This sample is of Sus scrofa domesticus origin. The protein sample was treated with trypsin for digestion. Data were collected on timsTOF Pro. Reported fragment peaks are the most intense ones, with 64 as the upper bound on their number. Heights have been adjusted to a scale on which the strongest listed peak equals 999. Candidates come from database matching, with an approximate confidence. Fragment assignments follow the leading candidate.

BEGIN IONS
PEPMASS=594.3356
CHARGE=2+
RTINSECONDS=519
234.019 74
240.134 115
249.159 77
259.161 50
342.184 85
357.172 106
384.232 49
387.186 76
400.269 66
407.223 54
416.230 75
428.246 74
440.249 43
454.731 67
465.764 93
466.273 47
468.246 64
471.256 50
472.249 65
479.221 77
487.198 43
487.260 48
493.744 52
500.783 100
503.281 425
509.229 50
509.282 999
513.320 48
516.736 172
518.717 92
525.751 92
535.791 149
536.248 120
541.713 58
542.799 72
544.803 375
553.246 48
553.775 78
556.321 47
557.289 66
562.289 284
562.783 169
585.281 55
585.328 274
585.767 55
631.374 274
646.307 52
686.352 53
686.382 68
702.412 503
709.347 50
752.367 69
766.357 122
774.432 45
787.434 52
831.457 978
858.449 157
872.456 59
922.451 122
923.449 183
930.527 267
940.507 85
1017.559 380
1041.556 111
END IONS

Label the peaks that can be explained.
y(5) = 503.281, y(6) = 631.374, y(7) = 702.412, y(8) = 831.457, y(8)^2 = 416.230, y(9) = 930.527, y(9)^2 = 465.764, y(10) = 1017.559, y(10)^2 = 509.282, y(11)^2 = 544.803, b(6) = 557.289, b(10) = 940.507, b(11) = 1041.556, y(8)-18^2 = 407.223, y(11)-18^2 = 535.791, b(3)-18 = 240.134, b(5)-18 = 468.246, precursor-18^2 = 585.328, internal ASVE = 387.186, internal VEAK = 428.246

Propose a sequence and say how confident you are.
VASVEAKPSATK
Posterior probability: 99%

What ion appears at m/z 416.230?
The m/z 416.230 peak is y(8)^2, meaning the last 8 residues (EAKPSATK), charge 2+.

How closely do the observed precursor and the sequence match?
Referenced to the computed m/z of 594.3352, the error is +0.8 ppm.

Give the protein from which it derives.
H15 domain-containing protein (A0A4X1VJR0), residues 165 to 176; it is shared, with other genes numbering 4.

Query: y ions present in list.
y5, y6, y7, y8, y9, y10 and y11.